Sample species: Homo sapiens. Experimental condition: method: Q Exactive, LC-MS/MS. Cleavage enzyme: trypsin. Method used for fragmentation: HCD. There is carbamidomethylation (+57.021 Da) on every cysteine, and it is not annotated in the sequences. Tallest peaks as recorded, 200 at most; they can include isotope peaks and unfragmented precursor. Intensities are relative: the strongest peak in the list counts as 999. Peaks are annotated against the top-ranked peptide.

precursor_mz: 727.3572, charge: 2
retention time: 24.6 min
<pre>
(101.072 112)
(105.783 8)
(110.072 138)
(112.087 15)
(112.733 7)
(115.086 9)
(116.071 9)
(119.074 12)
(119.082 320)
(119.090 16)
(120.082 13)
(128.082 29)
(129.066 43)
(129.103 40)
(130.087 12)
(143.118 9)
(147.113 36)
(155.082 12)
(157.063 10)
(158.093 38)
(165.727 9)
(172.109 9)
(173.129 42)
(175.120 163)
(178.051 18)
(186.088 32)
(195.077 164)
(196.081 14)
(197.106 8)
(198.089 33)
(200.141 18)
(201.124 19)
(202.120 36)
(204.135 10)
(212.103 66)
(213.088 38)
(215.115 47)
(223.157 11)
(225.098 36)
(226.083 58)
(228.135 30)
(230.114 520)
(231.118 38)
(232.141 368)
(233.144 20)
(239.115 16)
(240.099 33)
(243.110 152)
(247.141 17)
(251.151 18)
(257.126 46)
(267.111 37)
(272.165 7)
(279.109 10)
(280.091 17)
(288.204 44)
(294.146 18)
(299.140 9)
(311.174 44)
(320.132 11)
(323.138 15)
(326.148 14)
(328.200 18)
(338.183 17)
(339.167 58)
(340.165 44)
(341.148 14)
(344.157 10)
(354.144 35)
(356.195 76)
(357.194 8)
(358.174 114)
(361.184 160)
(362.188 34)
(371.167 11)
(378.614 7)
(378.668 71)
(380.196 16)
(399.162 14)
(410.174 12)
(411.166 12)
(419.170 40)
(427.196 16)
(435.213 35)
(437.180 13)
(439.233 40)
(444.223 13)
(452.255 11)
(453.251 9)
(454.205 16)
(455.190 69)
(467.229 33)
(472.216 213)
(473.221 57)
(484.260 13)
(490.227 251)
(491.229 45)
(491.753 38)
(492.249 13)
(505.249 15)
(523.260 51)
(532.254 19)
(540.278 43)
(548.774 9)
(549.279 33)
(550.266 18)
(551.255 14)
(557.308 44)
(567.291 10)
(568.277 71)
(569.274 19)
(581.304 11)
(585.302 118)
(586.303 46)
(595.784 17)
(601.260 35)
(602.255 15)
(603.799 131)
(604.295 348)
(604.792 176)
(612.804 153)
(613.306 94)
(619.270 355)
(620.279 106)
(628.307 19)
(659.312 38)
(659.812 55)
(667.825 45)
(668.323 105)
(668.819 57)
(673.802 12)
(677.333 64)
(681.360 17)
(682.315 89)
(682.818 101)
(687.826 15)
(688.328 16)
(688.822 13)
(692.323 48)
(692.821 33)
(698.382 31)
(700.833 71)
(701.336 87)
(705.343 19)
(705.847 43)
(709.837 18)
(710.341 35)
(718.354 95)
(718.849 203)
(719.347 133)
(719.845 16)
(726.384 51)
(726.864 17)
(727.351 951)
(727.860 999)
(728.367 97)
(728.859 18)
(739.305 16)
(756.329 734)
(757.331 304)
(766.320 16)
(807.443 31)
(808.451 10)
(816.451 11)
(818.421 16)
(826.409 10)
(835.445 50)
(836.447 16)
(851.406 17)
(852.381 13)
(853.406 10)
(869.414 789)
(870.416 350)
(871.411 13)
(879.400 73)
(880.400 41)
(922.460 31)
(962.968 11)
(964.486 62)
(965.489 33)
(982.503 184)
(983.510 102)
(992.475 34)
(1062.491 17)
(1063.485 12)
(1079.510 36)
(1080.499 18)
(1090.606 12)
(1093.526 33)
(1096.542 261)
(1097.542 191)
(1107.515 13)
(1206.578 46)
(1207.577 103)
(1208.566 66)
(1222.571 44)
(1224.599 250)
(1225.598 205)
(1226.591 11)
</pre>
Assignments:
y1 +R 175.120
y2 +G 232.141
y3 +E 361.184
y4 +E 490.227
y5 +E 619.270
y6 +H 756.329
y6^2 378.668
y7 +L 869.414
y7^2 435.213
y8 +I 982.503
y8^2 491.753
y9 +N 1096.542
y9^2 548.774
y10 +Q 1224.599
y10^2 612.804
b2 +TQ 230.114
b3 +Q 358.174
b4 +N 472.216
b5 +I 585.302
b6 +L 698.382
b7 +H 835.445
b8 +E 964.486
b9 +E 1093.526
b10 +E 1222.571
y1-NH3 158.093
y2-NH3 215.115
y3-NH3 344.157
y5-H2O 601.260
y6-NH3 739.305
y7-H2O 851.406
y7-NH3 852.381
y9-NH3 1079.510
y10-NH3 1207.577
y10-H2O^2 603.799
y10-NH3^2 604.295
y11-H2O^2 667.825
y11-NH3^2 668.323
b2-H2O 212.103
b2-NH3 213.088
b3-H2O 340.165
b3-NH3 341.148
b4-H2O 454.205
b4-NH3 455.190
b5-H2O 567.291
b5-NH3 568.277
b6-NH3 681.360
b7-NH3 818.421
a2 202.120
a4 444.223
a5 557.308
prec-H2O^2 718.354
prec-NH3^2 718.849
int. NI-CO 200.141
int. LH-CO 223.157
int. NI 228.135
int. HE-CO 239.115
int. QN 243.110
int. LH 251.151
int. QQ 257.126
int. HE 267.111
int. QNI 356.195
int. QQN 371.167
int. LHE 380.196
Q immonium 101.072
H immonium 110.072
R-NH3 immonium 112.087
b2+i 231.118
y2+i 233.144
y3+i 362.188
b4+i 473.221
y4+i 491.229
b5+i 586.303
y10-NH3^2+i 604.792
y10^2+i 613.306
y5+i 620.279
y11-NH3^2+i 668.819
prec-NH3^2+i 719.347
prec-NH3^2+2i 719.845
y6+i 757.331
b7+i 836.447
y7+i 870.416
y7+2i 871.411
b8+i 965.489
y8+i 983.510
y9+i 1097.542
y10+i 1225.598
y10+2i 1226.591
Sequences that fit:
  TQQNILHEEEGR - 0.99
Chemical formula: C59H96N20O23
Precursor mass error: +2.8 ppm
Bonds covered: 10 of 11
Neutral mass: 1452.700 Da
Residues whose order the peaks leave open: T1-Q2